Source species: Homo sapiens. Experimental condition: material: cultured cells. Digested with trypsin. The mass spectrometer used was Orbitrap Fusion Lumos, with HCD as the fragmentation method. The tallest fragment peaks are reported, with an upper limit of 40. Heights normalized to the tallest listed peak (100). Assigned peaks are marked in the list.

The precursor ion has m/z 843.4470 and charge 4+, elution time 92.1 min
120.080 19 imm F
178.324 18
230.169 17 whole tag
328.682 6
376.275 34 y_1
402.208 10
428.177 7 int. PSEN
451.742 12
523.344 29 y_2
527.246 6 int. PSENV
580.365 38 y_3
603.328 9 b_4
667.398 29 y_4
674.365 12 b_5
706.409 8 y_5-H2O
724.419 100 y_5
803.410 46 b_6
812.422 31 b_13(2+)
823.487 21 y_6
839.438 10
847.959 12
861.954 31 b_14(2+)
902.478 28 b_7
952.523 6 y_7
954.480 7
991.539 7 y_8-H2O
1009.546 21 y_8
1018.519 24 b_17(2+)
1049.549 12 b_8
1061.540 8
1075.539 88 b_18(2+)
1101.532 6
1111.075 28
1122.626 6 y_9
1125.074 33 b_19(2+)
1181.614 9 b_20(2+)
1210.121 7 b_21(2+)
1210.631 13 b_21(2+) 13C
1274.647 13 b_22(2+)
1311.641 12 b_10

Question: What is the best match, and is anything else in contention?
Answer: {"(+229.16)-ASNTAEVFFDGVRVPSENVLGEVGSGFK(+229.16)": "very strong, 99%"}

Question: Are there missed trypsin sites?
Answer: Missed cleavages: 1; C-terminal to R13.

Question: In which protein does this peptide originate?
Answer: Very long-chain specific acyl-CoA dehydrogenase, mitochondrial (ACADVL, P49748), residues 304 to 331.

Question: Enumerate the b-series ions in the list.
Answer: b4, b5, b6, b7, b8, b10, b13, b14, b17, b18, b19, b20, b21 and b22.

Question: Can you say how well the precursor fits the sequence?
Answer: Theory gives m/z 843.4475; the error is then -0.6 ppm.